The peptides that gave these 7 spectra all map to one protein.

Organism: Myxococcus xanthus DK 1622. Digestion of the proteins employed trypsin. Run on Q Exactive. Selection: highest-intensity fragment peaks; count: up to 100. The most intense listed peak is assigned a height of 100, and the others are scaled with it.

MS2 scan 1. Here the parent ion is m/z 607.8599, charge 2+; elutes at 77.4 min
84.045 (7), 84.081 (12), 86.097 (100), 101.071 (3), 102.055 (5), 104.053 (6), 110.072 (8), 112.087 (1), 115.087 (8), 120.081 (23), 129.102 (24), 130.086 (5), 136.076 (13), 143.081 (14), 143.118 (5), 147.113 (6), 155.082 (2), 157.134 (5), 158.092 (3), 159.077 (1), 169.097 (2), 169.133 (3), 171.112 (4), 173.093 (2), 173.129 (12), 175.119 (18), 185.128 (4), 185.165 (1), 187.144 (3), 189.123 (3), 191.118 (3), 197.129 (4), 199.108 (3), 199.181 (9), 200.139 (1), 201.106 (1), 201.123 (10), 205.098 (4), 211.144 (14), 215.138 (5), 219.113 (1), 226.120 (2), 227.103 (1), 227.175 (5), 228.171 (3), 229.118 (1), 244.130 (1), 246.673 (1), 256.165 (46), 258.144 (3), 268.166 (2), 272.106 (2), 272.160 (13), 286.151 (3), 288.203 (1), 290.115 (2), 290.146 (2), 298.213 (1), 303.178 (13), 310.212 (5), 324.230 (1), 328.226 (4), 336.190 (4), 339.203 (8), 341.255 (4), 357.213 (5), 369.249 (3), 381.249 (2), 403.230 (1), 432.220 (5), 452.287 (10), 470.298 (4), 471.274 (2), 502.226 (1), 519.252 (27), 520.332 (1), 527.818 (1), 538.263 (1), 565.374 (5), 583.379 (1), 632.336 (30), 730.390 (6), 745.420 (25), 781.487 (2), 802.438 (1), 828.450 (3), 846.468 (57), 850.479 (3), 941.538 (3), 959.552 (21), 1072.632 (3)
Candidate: AALLTLLSEQR
Confidence: 0.99
Next best: n/a
Labelled peaks: imm. E-H2O (84.05), imm. L/I (86.10), imm. Q (101.07), imm. E (102.06), imm. R-NH3 (112.09), a(2) (115.09), b(2) (143.08), AL-CO internal (157.13), y(1)-NH3 (158.09), LS-CO internal (173.13), y(1) (175.12), AL internal (185.13), LT-CO internal (187.14), LT-H2O internal (197.13), LL-CO internal (199.18), LS internal (201.12), LT internal (215.14), LL internal (227.18), a(3) (228.17), b(3) (256.17), y(2)-NH3 (286.15), ALL internal (298.21), y(2) (303.18), LLT-H2O internal (310.21), LLT internal (328.23), a(4) (341.26), b(4) (369.25), y(3) (432.22), b(5)-H2O (452.29), b(5) (470.30), y(8)-H2O++ (471.27), y(4)-NH3 (502.23), y(4) (519.25), y(9)-H2O++ (527.82), b(6)-H2O (565.37), b(6) (583.38), y(5) (632.34), y(6) (745.42), y(7)-H2O (828.45), y(7) (846.47), y(8)-H2O (941.54), y(8) (959.55), y(9) (1072.63)

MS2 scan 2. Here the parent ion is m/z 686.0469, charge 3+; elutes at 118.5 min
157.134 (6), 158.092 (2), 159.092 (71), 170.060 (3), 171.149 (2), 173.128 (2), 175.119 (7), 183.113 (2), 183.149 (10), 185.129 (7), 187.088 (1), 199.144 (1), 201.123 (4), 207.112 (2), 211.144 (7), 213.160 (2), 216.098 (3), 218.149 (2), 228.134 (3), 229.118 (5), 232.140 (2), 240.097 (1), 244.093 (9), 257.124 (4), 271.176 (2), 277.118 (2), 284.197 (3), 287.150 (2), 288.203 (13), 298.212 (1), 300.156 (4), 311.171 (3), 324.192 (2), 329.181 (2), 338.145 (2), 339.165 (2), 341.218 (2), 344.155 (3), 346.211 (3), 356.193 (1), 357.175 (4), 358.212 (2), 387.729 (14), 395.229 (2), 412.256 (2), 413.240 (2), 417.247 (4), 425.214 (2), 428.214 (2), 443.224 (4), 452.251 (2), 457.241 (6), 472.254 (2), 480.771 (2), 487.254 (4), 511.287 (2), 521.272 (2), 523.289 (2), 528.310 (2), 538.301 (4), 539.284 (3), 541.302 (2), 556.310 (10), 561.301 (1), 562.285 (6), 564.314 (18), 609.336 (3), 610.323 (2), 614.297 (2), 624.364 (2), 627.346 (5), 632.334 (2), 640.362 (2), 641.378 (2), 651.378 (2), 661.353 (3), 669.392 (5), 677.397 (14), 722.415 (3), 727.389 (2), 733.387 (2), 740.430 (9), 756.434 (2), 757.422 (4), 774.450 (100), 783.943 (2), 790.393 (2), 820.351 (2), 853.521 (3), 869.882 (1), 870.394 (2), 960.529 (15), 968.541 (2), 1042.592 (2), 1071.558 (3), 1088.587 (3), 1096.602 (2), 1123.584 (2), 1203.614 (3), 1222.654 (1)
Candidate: LSQQVLALDQWPLFELR
Confidence: 0.99
Next best: n/a
Labelled peaks: LA-CO internal (157.13), y(1)-NH3 (158.09), imm. W (159.09), a(2) (173.13), y(1) (175.12), b(2)-H2O (183.11), PL-CO internal (183.15), LA internal (185.13), b(2) (201.12), PL internal (211.14), VL internal (213.16), SQ internal (216.10), QV internal (228.13), LD internal (229.12), DQ internal (244.09), QQ internal (257.12), y(2)-NH3 (271.18), FE internal (277.12), VLA internal (284.20), y(2) (288.20), LAL internal (298.21), ALD internal (300.16), b(3)-H2O (311.17), b(3) (329.18), QVL internal (341.22), SQQ internal (344.16), QQV internal (356.19), LDQ internal (357.18), PLF internal (358.21), y(6)++ (387.73), QVLA internal (412.26), LALD internal (413.24), y(3) (417.25), ALDQ internal (428.21), SQQV internal (443.22), b(4) (457.24), y(7)-NH3++ (472.25), y(7)++ (480.77), PLFE internal (487.25), a(5) (528.31), b(5)-H2O (538.30), b(5)-NH3 (539.28), b(5) (556.31), y(4) (564.31), b(6)-H2O (651.38), b(6) (669.39), y(5) (677.40), b(7)-H2O (722.42), b(7) (740.43), y(6)-H2O (756.43), y(6)-NH3 (757.42), y(6) (774.45), b(8) (853.52), y(7) (960.53), b(9) (968.54), y(8)-NH3 (1071.56), y(8) (1088.59), b(10) (1096.60), y(9) (1203.61)

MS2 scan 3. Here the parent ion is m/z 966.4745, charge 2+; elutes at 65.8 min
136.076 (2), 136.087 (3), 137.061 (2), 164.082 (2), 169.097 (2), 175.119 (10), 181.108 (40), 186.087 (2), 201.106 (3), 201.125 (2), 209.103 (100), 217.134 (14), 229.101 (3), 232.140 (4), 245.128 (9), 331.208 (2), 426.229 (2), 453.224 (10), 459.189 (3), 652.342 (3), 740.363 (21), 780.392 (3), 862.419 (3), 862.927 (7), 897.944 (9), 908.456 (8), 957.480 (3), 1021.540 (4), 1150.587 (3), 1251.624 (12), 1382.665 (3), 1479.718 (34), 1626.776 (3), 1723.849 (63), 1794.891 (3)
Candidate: HAPFPMTEIQQAYSVGR
Confidence: 0.99
Next best: n/a
Labelled peaks: imm. Y (136.08), AP internal (169.10), y(1) (175.12), a(2) (181.11), PM-CO internal (201.11), b(2) (209.10), PF-CO internal (217.13), PM internal (229.10), y(2) (232.14), PF internal (245.13), y(3) (331.21), b(4) (453.22), PMTE internal (459.19), y(6) (652.34), y(13)++ (740.36), y(7) (780.39), y(15)++ (862.42), y(16)++ (897.94), y(8) (908.46), precursor-H2O++ (957.48), y(9) (1021.54), y(10) (1150.59), y(11) (1251.62), y(12) (1382.67), y(13) (1479.72), y(14) (1626.78), y(15) (1723.85), y(16) (1794.89)

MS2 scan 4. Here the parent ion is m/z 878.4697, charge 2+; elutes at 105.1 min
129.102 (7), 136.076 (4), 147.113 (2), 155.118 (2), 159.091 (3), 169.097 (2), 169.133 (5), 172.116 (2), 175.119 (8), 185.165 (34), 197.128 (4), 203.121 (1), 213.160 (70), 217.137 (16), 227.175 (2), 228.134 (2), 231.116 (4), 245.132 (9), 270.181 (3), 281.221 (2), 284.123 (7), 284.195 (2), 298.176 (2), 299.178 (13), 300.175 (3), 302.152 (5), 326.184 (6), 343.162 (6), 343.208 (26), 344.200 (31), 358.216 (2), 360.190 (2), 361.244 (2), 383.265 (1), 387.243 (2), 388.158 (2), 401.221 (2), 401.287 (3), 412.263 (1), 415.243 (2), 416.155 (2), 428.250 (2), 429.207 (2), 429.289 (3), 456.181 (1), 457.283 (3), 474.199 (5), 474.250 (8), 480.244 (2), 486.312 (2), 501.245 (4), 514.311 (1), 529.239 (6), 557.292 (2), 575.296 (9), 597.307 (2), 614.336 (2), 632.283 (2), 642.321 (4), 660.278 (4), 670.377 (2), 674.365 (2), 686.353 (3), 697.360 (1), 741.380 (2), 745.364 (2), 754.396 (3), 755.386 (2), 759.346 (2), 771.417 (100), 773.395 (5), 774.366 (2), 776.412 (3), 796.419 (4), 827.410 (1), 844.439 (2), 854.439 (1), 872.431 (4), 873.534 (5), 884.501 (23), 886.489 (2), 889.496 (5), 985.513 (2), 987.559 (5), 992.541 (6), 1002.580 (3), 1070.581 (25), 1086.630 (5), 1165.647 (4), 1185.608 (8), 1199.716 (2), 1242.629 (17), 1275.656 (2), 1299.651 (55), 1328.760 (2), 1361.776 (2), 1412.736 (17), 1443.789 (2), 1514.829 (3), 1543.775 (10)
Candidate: LVMLGGDWLPVTMPAR
Confidence: 0.99
Next best: n/a
Labelled peaks: imm. W (159.09), PA internal (169.10), PV-CO internal (169.13), y(1) (175.12), a(2) (185.17), PV internal (197.13), VM-CO internal (203.12), b(2) (213.16), ML-CO internal (217.14), LGG internal (228.13), VM internal (231.12), ML internal (245.13), PVT internal (298.18), MLG internal (302.15), LGGD internal (343.16), y(3) (343.21), b(3) (344.20), VMLG internal (401.22), GGDW internal (416.16), a(4) (429.29), b(4) (457.28), y(4) (474.25), y(5)-H2O (557.29), y(5) (575.30), PVTMPA internal (597.31), y(6) (674.37), b(7) (686.35), y(7)-NH3 (754.40), y(7) (771.42), a(8) (844.44), b(8) (872.43), y(8) (884.50), b(9) (985.51), y(9) (1070.58), y(10) (1185.61), y(11) (1242.63), y(12) (1299.65), y(13) (1412.74), y(14) (1543.78)
Likely also present: KLADEIVNPIFDLIR [z=2] - y(3) (401.29), b(4) (428.25), b(6) (670.38), y(8) (987.56), y(9) (1086.63), y(10) (1199.72), y(11) (1328.76), y(12) (1443.79), y(13) (1514.83)

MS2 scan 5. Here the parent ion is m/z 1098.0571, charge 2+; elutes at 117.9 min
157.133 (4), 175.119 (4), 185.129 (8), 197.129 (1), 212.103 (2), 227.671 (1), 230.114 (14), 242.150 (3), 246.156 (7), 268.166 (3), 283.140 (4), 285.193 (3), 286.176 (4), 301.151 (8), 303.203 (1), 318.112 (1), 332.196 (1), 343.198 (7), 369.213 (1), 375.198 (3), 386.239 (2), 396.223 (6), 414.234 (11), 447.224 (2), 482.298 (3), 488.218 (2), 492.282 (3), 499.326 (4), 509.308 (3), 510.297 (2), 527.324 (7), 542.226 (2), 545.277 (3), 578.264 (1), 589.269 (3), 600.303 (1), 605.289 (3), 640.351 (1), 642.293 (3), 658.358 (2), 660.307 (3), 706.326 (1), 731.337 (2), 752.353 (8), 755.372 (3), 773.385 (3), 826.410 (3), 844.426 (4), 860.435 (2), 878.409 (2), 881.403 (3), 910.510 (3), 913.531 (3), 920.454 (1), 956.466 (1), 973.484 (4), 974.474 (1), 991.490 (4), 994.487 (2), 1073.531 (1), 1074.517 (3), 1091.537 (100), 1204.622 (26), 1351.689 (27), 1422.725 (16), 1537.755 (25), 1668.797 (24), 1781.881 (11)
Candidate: LATQLMDAFIPLEFTEEAR
Confidence: 0.99
Next best: n/a
Labelled peaks: a(2) (157.13), y(1) (175.12), b(2) (185.13), TQ-H2O internal (212.10), TQ internal (230.11), QL internal (242.15), y(2) (246.16), b(3)-H2O (268.17), ATQ-H2O internal (283.14), b(3) (286.18), ATQ internal (301.15), MDA internal (318.11), AFI internal (332.20), TQL internal (343.20), y(3) (375.20), a(4) (386.24), b(4)-H2O (396.22), b(4) (414.23), DAFI internal (447.22), QLMD internal (488.22), a(5) (499.33), b(5)-H2O (509.31), b(5)-NH3 (510.30), b(5) (527.32), y(5) (605.29), b(6)-H2O (640.35), b(6) (658.36), y(6) (752.35), b(7)-H2O (755.37), b(7) (773.39), b(8)-H2O (826.41), b(8) (844.43), y(7) (881.40), b(9)-H2O (973.48), b(9)-NH3 (974.47), b(9) (991.49), y(8) (994.49), y(9)-H2O (1073.53), y(9)-NH3 (1074.52), y(9) (1091.54), y(10) (1204.62), y(11) (1351.69), y(12) (1422.73), y(13) (1537.76), y(14) (1668.80), y(15) (1781.88)

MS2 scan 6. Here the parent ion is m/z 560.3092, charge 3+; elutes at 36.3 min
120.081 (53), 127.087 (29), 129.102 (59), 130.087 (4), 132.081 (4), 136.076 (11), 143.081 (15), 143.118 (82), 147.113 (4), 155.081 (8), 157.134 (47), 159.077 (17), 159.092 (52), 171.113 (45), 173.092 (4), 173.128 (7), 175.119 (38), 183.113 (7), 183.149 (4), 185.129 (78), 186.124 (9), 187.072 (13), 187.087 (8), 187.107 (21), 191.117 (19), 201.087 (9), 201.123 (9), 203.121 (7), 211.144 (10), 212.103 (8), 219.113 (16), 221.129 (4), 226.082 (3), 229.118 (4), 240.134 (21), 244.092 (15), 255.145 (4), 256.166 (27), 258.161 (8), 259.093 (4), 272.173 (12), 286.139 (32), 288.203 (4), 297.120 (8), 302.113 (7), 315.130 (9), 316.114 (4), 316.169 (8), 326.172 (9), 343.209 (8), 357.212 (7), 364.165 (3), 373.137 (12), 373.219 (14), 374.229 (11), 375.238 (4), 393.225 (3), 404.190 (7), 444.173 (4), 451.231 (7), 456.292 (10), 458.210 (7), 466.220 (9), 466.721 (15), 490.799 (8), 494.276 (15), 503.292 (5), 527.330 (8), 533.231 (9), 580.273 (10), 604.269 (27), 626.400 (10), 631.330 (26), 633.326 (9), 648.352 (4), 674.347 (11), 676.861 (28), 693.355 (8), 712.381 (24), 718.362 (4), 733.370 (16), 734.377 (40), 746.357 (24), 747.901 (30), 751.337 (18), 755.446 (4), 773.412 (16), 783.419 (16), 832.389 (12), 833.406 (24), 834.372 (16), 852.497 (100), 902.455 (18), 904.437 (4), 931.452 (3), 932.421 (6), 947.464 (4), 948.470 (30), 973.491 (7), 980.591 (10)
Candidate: LAAAGGEEKPEVALAPR
Confidence: 0.99
Next best: n/a
Labelled peaks: a(2) (157.13), y(1) (175.12), b(2) (185.13), GGE-H2O internal (226.08), GGE internal (244.09), y(2)-NH3 (255.15), b(3) (256.17), y(2) (272.17), AGGE internal (315.13), GEE internal (316.11), PEV internal (326.17), y(3) (343.21), GGEE internal (373.14), y(4) (456.29), y(9)++ (490.80), y(5) (527.33), y(6) (626.40), y(12)++ (648.35), y(13)++ (676.86), y(14)++ (712.38), y(15)++ (747.90), y(7) (755.45), y(16)++ (783.42), y(8) (852.50), y(9) (980.59)
Likely also present: FAEVEQEIR [z=2] - b(2) (219.11), y(2) (288.20), y(5) (674.35), y(6) (773.41), y(7) (902.46), y(8) (973.49)

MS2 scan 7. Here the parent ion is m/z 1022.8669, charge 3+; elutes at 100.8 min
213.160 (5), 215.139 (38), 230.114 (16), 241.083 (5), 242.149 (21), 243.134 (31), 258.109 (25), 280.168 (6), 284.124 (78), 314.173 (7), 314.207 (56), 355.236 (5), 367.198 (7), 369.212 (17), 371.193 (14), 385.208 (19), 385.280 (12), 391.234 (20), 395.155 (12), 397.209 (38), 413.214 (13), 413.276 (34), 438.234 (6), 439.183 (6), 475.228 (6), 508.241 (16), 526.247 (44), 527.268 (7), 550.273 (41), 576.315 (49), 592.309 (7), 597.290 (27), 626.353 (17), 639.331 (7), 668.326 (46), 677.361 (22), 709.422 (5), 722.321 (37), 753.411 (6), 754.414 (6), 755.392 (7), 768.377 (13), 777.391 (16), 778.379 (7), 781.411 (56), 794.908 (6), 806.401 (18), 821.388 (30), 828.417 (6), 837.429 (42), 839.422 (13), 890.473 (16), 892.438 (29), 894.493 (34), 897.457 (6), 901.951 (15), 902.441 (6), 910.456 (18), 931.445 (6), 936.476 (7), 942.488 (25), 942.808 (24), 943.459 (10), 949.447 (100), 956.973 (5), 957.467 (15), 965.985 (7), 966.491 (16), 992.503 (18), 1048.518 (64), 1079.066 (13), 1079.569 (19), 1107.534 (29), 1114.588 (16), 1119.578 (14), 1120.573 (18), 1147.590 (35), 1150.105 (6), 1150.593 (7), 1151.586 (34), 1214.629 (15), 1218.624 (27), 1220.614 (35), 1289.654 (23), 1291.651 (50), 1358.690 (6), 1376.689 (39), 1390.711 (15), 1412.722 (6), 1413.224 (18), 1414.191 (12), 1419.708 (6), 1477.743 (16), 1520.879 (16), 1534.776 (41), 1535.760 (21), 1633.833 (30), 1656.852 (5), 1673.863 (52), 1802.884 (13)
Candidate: IEPGEIEAALLQEPSISAAVVGAVGDHHEK
Confidence: 0.99
Next best: n/a
Labelled peaks: a(2) (215.14), SAA internal (230.11), LQ internal (242.15), b(2) (243.13), QE internal (258.11), EPG internal (284.12), IEA internal (314.17), LLQ internal (355.24), a(4) (369.21), LQE internal (371.19), IEAA internal (385.21), b(4) (397.21), y(3) (413.21), y(9)++ (475.23), b(5)-H2O (508.24), b(5) (526.25), y(4) (550.27), PGEIEA internal (597.29), b(6) (639.33), y(6) (722.32), b(7) (768.38), y(7) (821.39), y(17)++ (837.43), b(8) (839.42), y(18)++ (901.95), b(9) (910.46), y(9)-H2O (931.45), y(9) (949.45), y(19)-H2O++ (956.97), y(19)-NH3++ (957.47), y(19)++ (965.99), y(19)++ M+1 (966.49), y(10) (1048.52), y(21)++ (1079.07), y(21)++ M+1 (1079.57), y(22)++ (1114.59), y(11) (1147.59), y(23)++ (1150.11), y(24)++ (1214.63), y(12) (1218.62), y(13) (1289.65), y(14)-H2O (1358.69), y(14) (1376.69), y(28)++ (1412.72), y(28)++ M+1 (1413.22), y(17) (1673.86)
Likely also present: SLLVVGSVALDSVETPFGQK [z=2] - b(3) (314.21), b(4) (413.28), y(5) (576.32), y(6) (677.36), y(7) (806.40), y(9) (992.50), y(10) (1107.53), y(11) (1220.61), y(12) (1291.65), y(14) (1477.74), y(15) (1534.78), y(16) (1633.83)

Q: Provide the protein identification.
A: Non-ribosomal peptide synthase/polyketide synthase (MXAN_4299, Q1D4E9).